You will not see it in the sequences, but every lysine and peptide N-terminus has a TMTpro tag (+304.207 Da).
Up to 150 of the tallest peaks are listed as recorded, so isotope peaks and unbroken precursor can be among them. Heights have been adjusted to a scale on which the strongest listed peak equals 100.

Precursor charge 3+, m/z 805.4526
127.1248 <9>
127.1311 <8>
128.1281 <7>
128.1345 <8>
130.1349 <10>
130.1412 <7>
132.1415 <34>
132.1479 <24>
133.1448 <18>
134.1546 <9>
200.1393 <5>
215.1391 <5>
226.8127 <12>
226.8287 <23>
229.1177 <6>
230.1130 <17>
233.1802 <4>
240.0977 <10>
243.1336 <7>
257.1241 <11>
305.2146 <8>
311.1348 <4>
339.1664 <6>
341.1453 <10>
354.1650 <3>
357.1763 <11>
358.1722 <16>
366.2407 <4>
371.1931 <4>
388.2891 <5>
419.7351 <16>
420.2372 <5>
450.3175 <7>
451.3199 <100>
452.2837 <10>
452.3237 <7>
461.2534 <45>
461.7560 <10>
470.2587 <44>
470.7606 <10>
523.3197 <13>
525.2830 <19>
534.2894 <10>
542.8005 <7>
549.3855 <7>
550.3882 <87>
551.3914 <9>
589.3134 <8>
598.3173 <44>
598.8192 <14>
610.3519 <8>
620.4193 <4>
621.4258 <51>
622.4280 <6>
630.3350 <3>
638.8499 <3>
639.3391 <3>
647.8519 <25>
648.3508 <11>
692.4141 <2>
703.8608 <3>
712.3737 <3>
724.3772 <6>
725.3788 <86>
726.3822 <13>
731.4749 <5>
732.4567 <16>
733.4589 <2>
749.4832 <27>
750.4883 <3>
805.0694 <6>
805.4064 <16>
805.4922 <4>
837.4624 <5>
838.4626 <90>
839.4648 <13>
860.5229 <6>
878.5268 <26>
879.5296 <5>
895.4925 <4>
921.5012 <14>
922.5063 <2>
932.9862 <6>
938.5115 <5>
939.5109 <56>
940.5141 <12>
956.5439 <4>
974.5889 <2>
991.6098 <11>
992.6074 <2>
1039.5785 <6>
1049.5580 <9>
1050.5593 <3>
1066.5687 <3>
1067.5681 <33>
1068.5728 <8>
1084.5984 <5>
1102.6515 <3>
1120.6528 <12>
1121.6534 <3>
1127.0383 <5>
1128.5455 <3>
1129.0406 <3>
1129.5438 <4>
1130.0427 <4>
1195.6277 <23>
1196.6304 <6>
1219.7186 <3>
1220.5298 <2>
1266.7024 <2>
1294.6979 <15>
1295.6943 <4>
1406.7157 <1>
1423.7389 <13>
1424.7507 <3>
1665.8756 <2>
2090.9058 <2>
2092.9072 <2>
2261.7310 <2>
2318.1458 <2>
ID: FASDITQQVELEQAVK, high
Mods: only the fixed ones; Cleavages seen: 15 of 15; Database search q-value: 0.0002; Protein: Methyl-accepting chemotaxis protein (mcpA, Q6MJE7); Residues: 396-411; Residues the ladder does not order: none
Ions assigned:
ion	m/z
y1	451.32
b5	838.46
y2	550.39
b4	725.38
b6	939.51
y3	621.43
int QVEL	470.26
reporter ion	132.14
b7	1067.57
y4	749.48
y5	878.53
reporter ion	132.15
b8	1195.63
reporter ion	133.14
int TQ	230.11
y4-17	732.46
int TQQ	358.17
b9	1294.70
b6-18	921.50
b5 M+1	839.46
b2	523.32
b10	1423.74
b4 M+1	726.38
b6 M+1	940.51
y7	1120.65
int QVE	357.18
y6	991.61
int QQ	257.12
b1	452.28
reporter ion	130.13
b7-18	1049.56
y2 M+1	551.39
reporter ion	127.12
reporter ion	134.15
reporter ion	127.13
tag ion	305.21
reporter ion	128.13
b3	610.35
b7 M+1	1068.57
reporter ion	130.14
int EL	243.13
reporter ion	128.13
y1 M+1	452.32
int DI	229.12
a7	1039.58
y5-18	860.52
y3 M+1	622.43
int QVE-18	339.17
b8 M+1	1196.63
y4-18	731.47
int IT	215.14
y5 M+1	879.53
b9 M+1	1295.69
int LEQ	371.19
y8	1219.72
y7-18	1102.65
y7 M+1	1121.65
b10 M+1	1424.75
y4 M+1	750.49
b7-18 M+1	1050.56
b6-18 M+1	922.51
b12	1665.88
y4-17 M+1	733.46
y6-17	974.59
y6 M+1	992.61
a9	1266.70
b10-17	1406.72

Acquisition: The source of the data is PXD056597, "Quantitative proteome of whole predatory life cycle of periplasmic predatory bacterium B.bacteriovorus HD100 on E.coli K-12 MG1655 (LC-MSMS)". Material from Bdellovibrio bacteriovorus HD100 was analysed. Sample details: strain: HD100 and K-12 MG1655; material: cell pellet; genotype: wild type; medium: Ca/HEPES buffer. Peptides were generated by digestion with trypsin. Measured on Orbitrap Fusion Lumos.